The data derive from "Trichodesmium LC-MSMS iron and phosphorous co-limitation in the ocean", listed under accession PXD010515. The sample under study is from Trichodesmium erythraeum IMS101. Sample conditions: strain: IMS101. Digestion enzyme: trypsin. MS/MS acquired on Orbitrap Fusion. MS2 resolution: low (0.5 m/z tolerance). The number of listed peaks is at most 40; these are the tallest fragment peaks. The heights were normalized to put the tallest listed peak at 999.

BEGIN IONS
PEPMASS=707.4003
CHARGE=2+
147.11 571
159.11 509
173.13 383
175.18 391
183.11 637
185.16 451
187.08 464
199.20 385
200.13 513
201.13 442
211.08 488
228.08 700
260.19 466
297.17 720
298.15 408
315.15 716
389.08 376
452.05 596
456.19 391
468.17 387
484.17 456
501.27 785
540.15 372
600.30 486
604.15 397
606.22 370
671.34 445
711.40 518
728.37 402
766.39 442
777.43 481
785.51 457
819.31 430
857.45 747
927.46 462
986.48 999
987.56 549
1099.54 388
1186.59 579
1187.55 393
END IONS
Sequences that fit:
  INSLEEQVQLIK (high)
Theoretical neutral mass: 1412.7875 Da
Mass error: -1.0 ppm
Intensity explained: 44%
From protein: Serine acetyltransferase (Tery_3017, Q110A2)
Location: 198-209
Species: Trichodesmium erythraeum
Fragment annotation:
mz,ion
147.11,y1
200.13,a2
211.08,b2-NH3
228.08,b2
260.19,y2
315.15,b3
501.27,y4
600.30,y5
728.37,y6
857.45,y7
986.48,y8
987.56,y8 isotope
1099.54,y9
1186.59,y10
1187.55,y10 isotope